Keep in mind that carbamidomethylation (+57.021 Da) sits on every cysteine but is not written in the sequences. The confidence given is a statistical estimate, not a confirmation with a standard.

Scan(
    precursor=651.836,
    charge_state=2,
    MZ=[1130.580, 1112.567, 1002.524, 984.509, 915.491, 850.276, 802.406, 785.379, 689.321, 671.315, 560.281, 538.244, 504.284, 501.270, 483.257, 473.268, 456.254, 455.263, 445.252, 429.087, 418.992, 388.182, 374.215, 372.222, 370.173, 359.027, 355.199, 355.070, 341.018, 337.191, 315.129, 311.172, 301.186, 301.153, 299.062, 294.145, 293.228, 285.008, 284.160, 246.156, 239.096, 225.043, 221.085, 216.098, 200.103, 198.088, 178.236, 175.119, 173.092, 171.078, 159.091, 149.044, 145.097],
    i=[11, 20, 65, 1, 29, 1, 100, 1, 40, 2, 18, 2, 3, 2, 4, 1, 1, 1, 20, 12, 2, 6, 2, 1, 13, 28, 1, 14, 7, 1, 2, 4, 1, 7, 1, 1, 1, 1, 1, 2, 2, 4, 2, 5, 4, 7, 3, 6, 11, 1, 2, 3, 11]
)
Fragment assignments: 175.12 (y1 +R); 246.16 (y2 +A); 374.22 (y3 +Q); 445.25 (y4 +A); 560.28 (y5 +D); 689.32 (y6 +E); 802.41 (y7 +I); 915.49 (y8 +I); 1002.52 (y9 +S); 1130.58 (y10 +Q); 173.09 (b2 +TA); 301.15 (b3 +Q); 388.18 (b4 +S); 501.27 (b5 +I); 671.32 (y6-H2O); 785.38 (y7-NH3); 984.51 (y9-H2O); 1112.57 (y10-H2O); 370.17 (b4-H2O); 483.26 (b5-H2O); 145.10 (a2); 198.09 (QS-H2O internal); 200.10 (AQ internal); 216.10 (QS internal); 315.13 (DAQ internal)
Likeliest peptide: TAQSIIEDAQAR 0.99
Calculated monoisotopic mass: 1301.6575 Da; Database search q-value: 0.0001; Residues the ladder does not order: T1-A2

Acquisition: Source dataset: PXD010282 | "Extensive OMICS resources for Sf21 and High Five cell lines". Species listed for the study: Spodoptera frugiperda and Trichoplusia ni. Sample conditions: strain: High Five; material: cells; extract: tryptic peptides, high pH reversed-phase prefractionated; method: MaxQuant Andromeda peak list, HCD FTMS. Protease for the digest: trypsin. Processing: isotope clusters collapsed and converted to charge 1; other peaks left as measured.